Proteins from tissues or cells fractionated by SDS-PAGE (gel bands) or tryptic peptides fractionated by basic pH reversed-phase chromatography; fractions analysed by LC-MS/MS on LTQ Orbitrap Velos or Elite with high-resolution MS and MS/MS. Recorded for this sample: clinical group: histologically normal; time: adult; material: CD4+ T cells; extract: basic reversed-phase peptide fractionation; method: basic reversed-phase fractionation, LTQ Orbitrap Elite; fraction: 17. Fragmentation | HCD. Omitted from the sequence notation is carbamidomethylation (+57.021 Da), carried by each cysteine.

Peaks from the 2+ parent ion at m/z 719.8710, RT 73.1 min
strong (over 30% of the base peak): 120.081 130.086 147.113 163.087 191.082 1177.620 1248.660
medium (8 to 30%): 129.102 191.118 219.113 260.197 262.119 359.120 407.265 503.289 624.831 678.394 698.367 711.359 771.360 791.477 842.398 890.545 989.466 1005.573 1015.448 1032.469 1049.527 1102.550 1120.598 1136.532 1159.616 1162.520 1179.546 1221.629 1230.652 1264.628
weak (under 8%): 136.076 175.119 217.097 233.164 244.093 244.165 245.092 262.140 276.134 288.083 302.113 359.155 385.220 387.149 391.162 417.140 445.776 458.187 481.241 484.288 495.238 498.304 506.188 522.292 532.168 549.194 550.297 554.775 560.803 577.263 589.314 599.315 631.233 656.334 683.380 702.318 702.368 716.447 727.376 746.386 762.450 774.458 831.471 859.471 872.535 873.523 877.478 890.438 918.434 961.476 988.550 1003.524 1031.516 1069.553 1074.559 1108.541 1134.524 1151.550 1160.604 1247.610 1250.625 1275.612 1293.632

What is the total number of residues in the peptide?
The peptide has 12 residues.

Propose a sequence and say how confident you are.
[+43.0058]-FAGDDVIRDFLK (confidence 99%)

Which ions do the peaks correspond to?
Imm-F = 120.081 | y1-H2O = 129.102 | y1-NH3 = 130.086 | y1 = 147.113 | a1 = 163.087 | b1 = 191.082 | AGD internal = 244.093 | y2 = 260.197 | b2 = 262.119 | GDD internal = 288.083 | AGDD internal = 359.120 | IRD internal = 385.220 | GDDV internal = 387.149 | y3 = 407.265 | y7++ = 445.776 | DVIR internal = 484.288 | y8++ = 503.289 | y4 = 522.292 | b5 = 549.194 | y9++ = 560.803 | y10++ = 589.314 | y11++ = 624.831 | y5 = 678.394 | p-NH3++ = 711.359 | y6-NH3 = 774.458 | y6 = 791.477 | y7-H2O = 872.535 | y7-NH3 = 873.523 | y7 = 890.545 | y8-NH3 = 988.550 | y8 = 1005.573 | b9-NH3 = 1015.448 | b9 = 1032.469 | y9 = 1120.598 | a10 = 1151.550 | y10-H2O = 1159.616 | y10-NH3 = 1160.604 | b10-NH3 = 1162.520 | y10 = 1177.620 | b10 = 1179.546 | y11-H2O = 1230.652 | y11 = 1248.660